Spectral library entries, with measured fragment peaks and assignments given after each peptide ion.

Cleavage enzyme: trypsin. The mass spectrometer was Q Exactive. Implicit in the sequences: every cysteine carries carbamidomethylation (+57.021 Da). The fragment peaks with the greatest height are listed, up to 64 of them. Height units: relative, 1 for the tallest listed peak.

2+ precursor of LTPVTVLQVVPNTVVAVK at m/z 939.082
101.071/0.074 immonium Q
116.868/0.046
120.082/0.083
129.102/0.260 y1-H2O
130.087/0.127 y1-NH3
136.076/0.205
147.113/0.164 y1
159.092/0.081
169.134/0.646
171.112/0.054
172.073/0.061
173.128/0.085
175.119/0.086
183.114/0.067
187.144/0.121 a2
197.129/0.514 b2-H2O
201.123/0.225
212.104/0.152
215.139/0.117 b2
227.103/0.061
228.135/0.066
242.151/0.152
246.181/0.060 y2
254.149/0.052
280.166/0.917 internal TPV-H2O
285.158/0.050
294.181/0.125 b3-H2O
295.141/0.218 internal PNT-H2O
296.198/0.047 internal VVP
298.178/0.710 internal TPV
313.151/0.233 internal PNT
317.220/0.057 y3
326.172/0.076
326.225/0.049
341.218/0.096 internal VLQ
379.235/0.333
394.209/0.088
397.245/0.300 internal PVTV
408.150/0.054
412.219/0.283 internal VPNT
416.285/0.242 y4
443.830/0.120
469.274/0.057
485.924/0.054
511.288/0.231 internal PNTVV
535.996/0.058
582.320/0.242 internal PNTVVA
593.363/0.082 b6-H2O
611.363/0.070
616.409/0.066 y6
638.390/0.069 internal PVTVLQ
681.393/0.081
773.979/0.068
827.501/1.000 y8
851.842/0.063
926.559/0.198 y9
927.577/0.092
1025.632/0.181 y10
1153.695/0.131 y11
1157.979/0.078
1266.763/0.105 y12
1267.780/0.116
1363.768/0.084
1734.383/0.071
ID confidence: 0.99

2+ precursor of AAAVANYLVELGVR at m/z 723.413
110.072/0.081
115.087/0.079 a2
120.082/0.243
129.103/0.284
130.087/0.058
136.076/0.142 immonium Y
141.102/0.071
143.082/0.175 b2
143.118/0.066
147.114/0.069
155.118/0.028
158.093/0.035 y1-NH3
169.097/0.141
169.134/0.284
171.113/0.046
172.072/0.039
173.129/0.050
175.120/0.121 y1
183.114/0.252
183.149/0.071
197.129/0.218
201.124/0.118
211.144/0.057
214.119/0.260 b3
226.119/0.041
229.119/0.052
235.108/0.031
240.135/0.034
242.151/0.040 internal AAV
246.128/0.094
246.181/0.038
254.151/0.070
268.166/0.030
276.167/0.474
285.157/0.056 internal VAN
285.193/0.063 a4
313.188/0.040 b4
317.177/0.052
326.171/0.193
377.194/0.047
391.197/0.063
425.241/0.037
444.293/0.068 y4
461.166/0.038
490.276/0.035
504.277/0.052
521.272/0.032
573.336/0.064 y5
605.306/0.083
641.337/0.069
655.290/0.054
672.410/0.113 y6
712.372/0.065
783.411/0.074
785.491/0.128 y7
863.445/0.032
880.465/1.000
948.555/0.069 y8
949.536/0.039
993.538/0.076
1062.598/0.168 y9
1094.595/0.098
1133.641/0.184 y10
1471.709/0.038
ID confidence: 0.99

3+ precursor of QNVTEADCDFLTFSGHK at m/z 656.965
101.071/0.178 a1
110.072/0.596 immonium H
112.056/0.078
120.081/1.000 immonium F
129.102/0.508 y1-H2O
130.086/0.213 y1-NH3
133.043/0.154 immonium C(cam)
136.076/0.520
143.118/0.606
147.113/0.344 y1
157.097/0.185
157.134/0.668
171.113/0.188
175.119/0.206
185.129/0.673
187.144/0.261
195.088/0.129
198.088/0.082
199.181/0.438
203.103/0.085
215.139/0.204
225.099/0.082 b2-H2O
226.082/0.219 b2-NH3
227.175/0.076
230.078/0.082
231.097/0.161
234.123/0.081
239.113/0.075
240.134/0.168
243.109/0.138 b2
249.159/0.263
258.145/0.235
261.156/0.136
276.065/0.148
277.155/0.110
284.171/0.078 y2
285.156/0.076
298.213/0.237
341.193/0.088 y3
397.208/0.093
408.188/0.082
428.225/0.144 y4
553.262/0.199
555.243/0.077 b5-NH3
575.292/0.160 y5
624.309/0.074
654.304/0.177
676.343/0.552 y6
713.329/0.079
730.412/0.083
738.356/0.476
740.337/0.114
789.422/0.284 y7
828.349/0.183
829.371/0.083
851.438/0.792
881.423/0.081
936.492/0.160 y8
941.434/0.313
1014.489/0.304
1015.509/0.118
1016.525/0.078
1127.584/0.116
1128.574/0.313
ID confidence: 0.99

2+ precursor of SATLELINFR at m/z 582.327
101.070/0.092
102.056/0.079 immonium E
112.040/0.053
115.051/0.139
120.081/0.868 immonium F
129.066/0.073
129.103/0.551
130.050/0.369
130.087/0.130
133.044/0.079
133.061/0.059
136.076/0.104
139.050/0.062
143.118/0.133
145.061/0.072
147.114/0.154
157.061/0.145
159.077/0.156 b2
159.092/0.332
175.072/0.602
175.120/0.119 y1
183.113/0.061
185.056/0.281
186.125/0.069
187.144/0.154
197.129/0.057
203.067/0.152
204.135/0.199
207.099/0.055
215.140/0.109
217.134/0.080
219.150/0.101
228.136/0.090
242.078/0.254
242.113/0.097 b3-H2O
259.123/0.259
260.089/0.080
261.156/0.156
276.065/0.052
289.134/0.111
335.176/0.225
404.160/0.125
431.189/0.080
436.232/0.119 y3
450.201/0.071
470.277/0.107
519.188/0.089
549.317/0.141 y4
579.244/0.168
617.296/0.099
662.399/0.241 y5
666.256/0.147
707.341/0.116
714.341/0.129
791.444/0.361 y6
845.389/0.068
852.333/0.110
854.403/0.135
893.372/0.076
904.520/0.118 y7
951.463/0.638
953.459/0.103
1030.502/0.054
1048.519/1.000
ID confidence: 0.99

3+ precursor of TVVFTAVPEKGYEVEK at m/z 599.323
101.069/0.132
104.054/0.137
110.097/0.019
120.081/0.220 immonium F
128.108/0.083
130.087/0.048 y1-NH3
136.076/0.046 immonium Y
143.119/0.032
145.098/0.032 internal TA-CO
147.113/0.069 y1
149.075/0.078
155.119/0.017
171.149/0.017
173.094/0.104 internal TA
173.129/1.000 a2
176.107/0.022
193.098/0.017 internal GY-CO
199.109/0.038 internal PE-CO
201.124/0.337 b2
218.150/0.025
219.150/0.127 internal VF-CO
221.093/0.026 internal GY
221.129/0.026 internal FT-CO
227.103/0.061 internal PE
231.113/0.163 internal FT-H2O
240.135/0.039
243.081/0.030
247.144/0.093 internal VF
249.124/0.040 internal FT
257.198/0.165
258.146/0.055 y2-H2O
260.107/0.093
272.161/0.037 internal TAV
276.157/0.028 y2
300.193/0.025 b3
302.151/0.181 internal FTA-H2O
320.161/0.048 internal FTA
330.182/0.116 internal VFT-H2O
348.194/0.081 internal VFT
350.137/0.029 internal GYE
355.199/0.058 internal PEK
373.226/0.016
375.222/0.025 y3
391.235/0.051
401.220/0.098
419.229/0.038 internal VFTA
461.235/0.021
504.272/0.021 y4
575.284/0.022 internal PEKGY
577.300/0.022
607.277/0.018
624.304/0.027
704.326/0.097 internal PEKGYE
706.344/0.036 y6-H2O
724.354/0.101 y6
775.401/0.034
803.396/0.126
824.422/0.055
852.446/0.092 y7
932.439/0.068
937.497/0.041
981.490/0.034 y8
1078.546/0.682 y9
1177.609/0.034 y10
ID confidence: 0.99

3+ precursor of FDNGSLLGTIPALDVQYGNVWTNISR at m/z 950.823
101.071/0.112 immonium Q
120.081/0.212 immonium F
136.076/0.152 immonium Y
141.103/0.152 internal PA-CO
158.093/0.043 y1-NH3
169.097/0.382 internal PA
172.072/0.069 internal NG
175.120/0.193 y1
187.108/0.126
200.140/0.040 internal VQ-CO
216.099/0.041 internal TN
228.135/0.105 internal VQ
241.093/0.055
245.125/0.061 y2-NH3
254.149/0.060
262.152/0.196 y2
263.104/0.050 b2
282.182/0.168 internal IPA
317.176/0.081
335.135/0.060 internal YGN
339.094/0.059
355.162/0.054
372.189/0.044 internal NGSL
375.235/0.069 y3
397.210/0.891 internal PALD
429.197/0.070
452.177/0.080
468.280/0.049
472.252/0.042 y4-NH3
489.280/0.160 y4
496.279/0.138 internal PALDV
503.191/0.049 b5-H2O
545.237/0.075
571.253/0.057
589.264/0.041
590.329/0.380 y5
599.247/0.071
616.275/0.091 b6-H2O
617.265/0.054
624.335/0.159 internal PALDVQ
634.286/0.043 b6
730.342/0.055 b7-NH3
747.360/0.043
759.378/0.061 y6-NH3
776.407/0.920 y6
870.402/0.071
871.417/0.040
875.475/0.206 y7
887.429/0.142 b9-H2O
888.422/0.070
982.503/0.056
983.487/0.043
989.520/0.226 y8
1000.515/0.129 b10-H2O
1029.504/0.062
1030.531/0.036
1046.542/1.000 y9
1192.565/0.038
1209.605/0.955 y10
1320.648/0.135 y11-NH3
1337.665/0.510 y11
1436.726/0.114 y12
1551.745/0.079
1552.733/0.085
ID confidence: 0.99